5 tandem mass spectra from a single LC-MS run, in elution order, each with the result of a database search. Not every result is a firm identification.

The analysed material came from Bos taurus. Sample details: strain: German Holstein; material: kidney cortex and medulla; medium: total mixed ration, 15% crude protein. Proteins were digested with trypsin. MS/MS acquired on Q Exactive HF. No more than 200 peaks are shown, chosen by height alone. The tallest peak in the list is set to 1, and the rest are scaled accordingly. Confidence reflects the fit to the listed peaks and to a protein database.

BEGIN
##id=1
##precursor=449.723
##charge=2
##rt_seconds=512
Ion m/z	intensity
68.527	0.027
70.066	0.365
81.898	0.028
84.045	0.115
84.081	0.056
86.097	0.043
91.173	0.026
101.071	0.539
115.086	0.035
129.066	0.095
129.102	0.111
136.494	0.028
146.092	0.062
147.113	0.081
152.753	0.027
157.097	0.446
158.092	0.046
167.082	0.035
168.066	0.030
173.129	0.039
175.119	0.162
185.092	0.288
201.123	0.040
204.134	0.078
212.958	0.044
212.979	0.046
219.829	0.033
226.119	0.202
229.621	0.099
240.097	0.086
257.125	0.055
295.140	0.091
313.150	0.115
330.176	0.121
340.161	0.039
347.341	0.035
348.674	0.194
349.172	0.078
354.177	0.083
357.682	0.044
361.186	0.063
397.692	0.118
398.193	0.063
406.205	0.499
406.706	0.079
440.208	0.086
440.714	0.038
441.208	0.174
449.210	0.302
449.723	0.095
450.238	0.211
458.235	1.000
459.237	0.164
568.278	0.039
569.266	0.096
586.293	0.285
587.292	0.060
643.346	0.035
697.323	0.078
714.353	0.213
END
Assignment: SPQQPGER
Assignment confidence: 0.99
Also possible: n/a
Molecular formula: C36H59N13O14
Matched intensity: 76%
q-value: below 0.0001
Source protein: Aldo-keto reductase family 7 member A2 (AKR7A2, A0AAA9S338)
Organism: Bos taurus
Precursor neutral mass: 897.431 Da
Fragment matches: 458.235 [y4], 101.071 [Q immonium], 406.205 [y7++], 157.097 [a2], 70.066 [P immonium], 185.092 [b2], 586.293 [y5], 714.353 [y6], 226.119 [int PQ], 348.674 [y6-H2O++], 441.208 [b4], 459.237 [y4 isotope], 175.119 [y1], 397.692 [y7-NH3++], 84.045 [E-H2O immonium], 313.150 [b3], 229.621 [y4++], 569.266 [y5-NH3], 449.723 [precursor++], 295.140 [b3-H2O], 354.177 [int PQQ], 406.706 [y7++ isotope], 697.323 [y6-NH3], 349.172 [y6-H2O++ isotope], 398.193 [y7-NH3++ isotope], 361.186 [y3], 587.292 [y5 isotope], 257.125 [int QQ], 158.092 [y1-NH3], 357.682 [y6++], 568.278 [y5-H2O], 167.082 [b2-H2O]

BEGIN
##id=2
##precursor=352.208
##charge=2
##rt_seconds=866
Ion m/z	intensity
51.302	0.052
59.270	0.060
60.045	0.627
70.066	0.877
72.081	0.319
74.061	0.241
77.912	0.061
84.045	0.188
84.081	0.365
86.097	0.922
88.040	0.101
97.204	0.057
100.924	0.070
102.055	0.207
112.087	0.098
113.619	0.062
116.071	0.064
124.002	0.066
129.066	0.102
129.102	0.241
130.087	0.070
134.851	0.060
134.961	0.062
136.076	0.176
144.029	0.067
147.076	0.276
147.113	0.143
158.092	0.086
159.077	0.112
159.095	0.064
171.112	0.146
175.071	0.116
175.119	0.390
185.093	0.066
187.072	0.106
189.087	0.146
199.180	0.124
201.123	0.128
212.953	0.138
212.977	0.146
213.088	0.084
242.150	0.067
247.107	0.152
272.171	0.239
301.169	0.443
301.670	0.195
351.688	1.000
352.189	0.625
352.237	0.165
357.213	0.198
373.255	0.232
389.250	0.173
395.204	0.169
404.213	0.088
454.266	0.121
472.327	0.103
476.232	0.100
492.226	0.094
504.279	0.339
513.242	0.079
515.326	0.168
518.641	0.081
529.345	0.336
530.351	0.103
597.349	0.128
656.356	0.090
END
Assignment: SSGVVVR
Assignment confidence: 0.90
Also possible: n/a
Molecular formula: C29H54N10O10
Matched intensity: 21%
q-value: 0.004
Source protein: InaD-like protein (PATJ, A0A3Q1MW68)
Organism: Bos taurus
Precursor neutral mass: 702.401 Da
Fragment matches: 60.045 [a1], 175.119 [y1], 529.345 [y5], 72.081 [V immonium], 147.076 [a2], 373.255 [y3], 175.071 [b2], 530.351 [y5 isotope], 472.327 [y4], 112.087 [R-NH3 immonium], 158.092 [y1-NH3]

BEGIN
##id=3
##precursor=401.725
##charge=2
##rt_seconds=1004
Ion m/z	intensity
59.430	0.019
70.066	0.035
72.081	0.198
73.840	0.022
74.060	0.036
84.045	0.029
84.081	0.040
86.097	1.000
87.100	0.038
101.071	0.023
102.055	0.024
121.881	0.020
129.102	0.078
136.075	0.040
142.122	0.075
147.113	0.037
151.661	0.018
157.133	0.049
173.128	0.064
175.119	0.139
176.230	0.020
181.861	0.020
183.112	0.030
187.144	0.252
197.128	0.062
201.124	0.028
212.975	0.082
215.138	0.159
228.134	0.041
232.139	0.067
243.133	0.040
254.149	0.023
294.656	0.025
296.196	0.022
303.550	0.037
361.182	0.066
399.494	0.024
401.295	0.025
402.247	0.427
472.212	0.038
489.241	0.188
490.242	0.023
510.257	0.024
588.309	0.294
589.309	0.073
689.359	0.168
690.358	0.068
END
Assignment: ITVQEGR
Assignment confidence: 0.70
Also possible: LTVQEGR (prob. 0.30)
Precursor neutral mass: 801.435 Da
Fragment matches (top candidate): 86.097 [L/I immonium], 588.309 [y5], 187.144 [a2], 72.081 [V immonium], 489.241 [y4], 689.359 [y6], 215.138 [b2], 175.119 [y1], 589.309 [y5 isotope], 690.358 [y6 isotope], 232.139 [y2], 361.182 [y3], 173.128 [int TV-CO], 197.128 [b2-H2O], 228.134 [int VQ], 87.100 [L/I immonium isotope], 472.212 [y4-NH3], 74.060 [T immonium], 183.112 [int TV-H2O], 84.045 [E-H2O immonium], 201.124 [int TV], 294.656 [y5++], 102.055 [E immonium], 101.071 [Q immonium], 490.242 [y4 isotope], 296.196 [b3-H2O]

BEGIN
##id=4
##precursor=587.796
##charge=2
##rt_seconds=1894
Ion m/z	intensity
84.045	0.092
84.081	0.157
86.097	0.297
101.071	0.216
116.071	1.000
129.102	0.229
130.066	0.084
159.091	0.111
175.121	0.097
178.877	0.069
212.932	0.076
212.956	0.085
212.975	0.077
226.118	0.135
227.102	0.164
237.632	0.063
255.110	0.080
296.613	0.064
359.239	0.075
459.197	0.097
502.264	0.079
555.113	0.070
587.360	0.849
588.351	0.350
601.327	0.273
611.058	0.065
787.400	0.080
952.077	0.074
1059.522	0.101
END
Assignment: KSNTAVWGSQP
Assignment confidence: 0.90
Also possible: n/a
Molecular formula: C51H79N15O17
Matched intensity: 48%
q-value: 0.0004
Source protein: Sushi domain containing 2 (SUSD2, F1MSE7)
Organism: Bos taurus
Precursor neutral mass: 1173.577 Da
Fragment matches: 116.071 [y1], 601.327 [b6], 101.071 [Q immonium], 227.102 [y2-NH3], 84.081 [K-NH3 immonium], 226.118 [y2-H2O], 159.091 [W immonium], 1059.522 [b10], 459.197 [int WGSQ], 84.045 [Q-NH3 immonium], 787.400 [b7], 502.264 [b5]

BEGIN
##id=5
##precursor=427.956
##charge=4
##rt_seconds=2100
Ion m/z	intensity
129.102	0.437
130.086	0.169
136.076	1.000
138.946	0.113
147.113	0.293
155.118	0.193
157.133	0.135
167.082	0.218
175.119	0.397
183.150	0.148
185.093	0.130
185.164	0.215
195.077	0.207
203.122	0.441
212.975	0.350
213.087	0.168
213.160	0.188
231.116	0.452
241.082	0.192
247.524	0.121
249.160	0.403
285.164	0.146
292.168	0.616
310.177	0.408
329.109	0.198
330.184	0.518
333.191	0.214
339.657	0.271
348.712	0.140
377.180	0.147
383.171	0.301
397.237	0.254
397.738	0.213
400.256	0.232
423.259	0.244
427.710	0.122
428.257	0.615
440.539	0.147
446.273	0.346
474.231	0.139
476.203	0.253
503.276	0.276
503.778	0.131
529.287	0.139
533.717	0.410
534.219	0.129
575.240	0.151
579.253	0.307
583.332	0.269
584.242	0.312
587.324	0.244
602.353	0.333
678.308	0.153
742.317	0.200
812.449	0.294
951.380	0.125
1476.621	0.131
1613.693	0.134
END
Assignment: VMVIVTDGESHDNHR
Assignment confidence: 0.99
Also possible: n/a
Molecular formula: C70H113N23O25S
Matched intensity: 25%
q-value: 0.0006
Source protein: Integrin alpha-1 (ITGA1, F1MMN6)
Organism: Bos taurus
Precursor neutral mass: 1707.795 Da
Fragment matches: 330.184 [b3], 231.116 [b2], 203.122 [a2], 533.717 [y9++], 175.119 [y1], 584.242 [y10++], 383.171 [y6++], 339.657 [y5++], 476.203 [y8++], 678.308 [y5], 575.240 [y10-H2O++], 534.219 [y9++ isotope]